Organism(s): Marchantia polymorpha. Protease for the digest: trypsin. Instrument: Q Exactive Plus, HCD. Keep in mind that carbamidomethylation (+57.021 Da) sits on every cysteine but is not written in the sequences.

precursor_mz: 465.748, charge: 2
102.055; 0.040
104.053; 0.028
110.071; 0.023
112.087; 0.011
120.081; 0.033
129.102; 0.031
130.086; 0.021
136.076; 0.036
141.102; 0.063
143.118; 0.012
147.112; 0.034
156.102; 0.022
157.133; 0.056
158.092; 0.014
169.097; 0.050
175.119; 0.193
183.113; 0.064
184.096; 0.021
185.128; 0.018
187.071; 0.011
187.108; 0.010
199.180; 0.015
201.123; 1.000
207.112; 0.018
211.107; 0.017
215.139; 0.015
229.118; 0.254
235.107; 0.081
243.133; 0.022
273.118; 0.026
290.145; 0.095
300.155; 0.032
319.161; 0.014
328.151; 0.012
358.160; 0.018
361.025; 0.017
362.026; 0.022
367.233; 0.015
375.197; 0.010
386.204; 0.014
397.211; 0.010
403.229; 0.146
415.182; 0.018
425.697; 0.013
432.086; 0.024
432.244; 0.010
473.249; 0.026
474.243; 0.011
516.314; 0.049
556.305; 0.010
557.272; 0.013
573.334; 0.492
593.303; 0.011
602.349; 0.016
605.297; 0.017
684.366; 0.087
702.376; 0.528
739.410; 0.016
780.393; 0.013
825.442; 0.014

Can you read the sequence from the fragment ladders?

A neutral mass of 929.481 Da follows from the precursor at m/z 465.748 with charge 2+.

The y series is read from the C-terminus and starts from water plus a proton (19.018):
y1 175.119: +156.101 = R
y2 290.145: +115.026 = D
y3 403.229: +113.084 = L/I
y4 516.314: +113.085 = L/I
y5 573.334: +57.020 = G
y6 702.376: +129.042 = E
Going from the last y ion to the whole peptide (MH+): 228.11 = a gap consistent with D + L/I, or E + V, or M + P

The b-ion series, read from the N-terminus, with a start of 1.007 (one proton):
b2 229.118: +228.111 = a gap consistent with D + L/I, or E + V, or M + P
b3 358.160: +129.042 = E
b4 415.182: +57.022 = G

Partial sequence: <228.111>EGLLDR. L stands for leucine or isoleucine, which have the same mass.

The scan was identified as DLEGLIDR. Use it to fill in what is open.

228.111 = DL (calculated 228.111)
The peptide's calculated mass is 929.482 Da.

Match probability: 0.99
Ions assigned:
102.055 → E immonium
112.087 → R-NH3 immonium
158.092 → y1-NH3
175.119 → y1
187.071 → EG internal
201.123 → a2
211.107 → b2-H2O
215.139 → LE-CO internal
229.118 → b2
243.133 → LE internal
273.118 → y2-NH3
290.145 → y2
300.155 → LEG internal
358.160 → b3
386.204 → y3-NH3
403.229 → y3
415.182 → b4
516.314 → y4
556.305 → y5-NH3
573.334 → y5
684.366 → y6-H2O
702.376 → y6